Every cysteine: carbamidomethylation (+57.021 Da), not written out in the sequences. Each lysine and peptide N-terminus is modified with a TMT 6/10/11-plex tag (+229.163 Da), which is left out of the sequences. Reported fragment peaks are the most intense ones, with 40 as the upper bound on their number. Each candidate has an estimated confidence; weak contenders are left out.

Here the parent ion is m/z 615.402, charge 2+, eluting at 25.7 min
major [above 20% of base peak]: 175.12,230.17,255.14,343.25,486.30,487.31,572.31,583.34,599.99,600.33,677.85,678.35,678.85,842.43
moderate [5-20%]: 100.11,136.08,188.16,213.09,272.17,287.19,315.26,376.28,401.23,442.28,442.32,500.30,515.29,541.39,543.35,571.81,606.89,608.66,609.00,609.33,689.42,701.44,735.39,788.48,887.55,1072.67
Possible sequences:
1. IVVANQK (confidence 0.99)
Mods: only the fixed ones
Calculated mass: 1228.7909 Da
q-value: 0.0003
Precursor neutral mass: 1228.789 Da
Ion assignments: whole tag at 230.17, a1 at 315.26, b1 at 343.25, y1 at 376.28, b2 at 442.32, y2-17 at 487.31, b3 at 541.39, prec-17^2+ at 606.89, y4 at 689.42, y5 at 788.48, y6 at 887.55

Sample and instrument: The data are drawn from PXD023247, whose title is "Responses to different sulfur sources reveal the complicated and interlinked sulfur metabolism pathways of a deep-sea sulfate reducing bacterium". Species: Oceanidesulfovibrio marinus. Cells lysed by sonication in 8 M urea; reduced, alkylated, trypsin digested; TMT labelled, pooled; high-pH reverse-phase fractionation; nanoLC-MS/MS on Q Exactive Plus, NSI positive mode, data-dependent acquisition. The sample: run type: fraction series; strain: CS1; material: cells. Enzyme used for proteolysis: trypsin. Instrument used: Q Exactive Plus. Fragmentation used: HCD.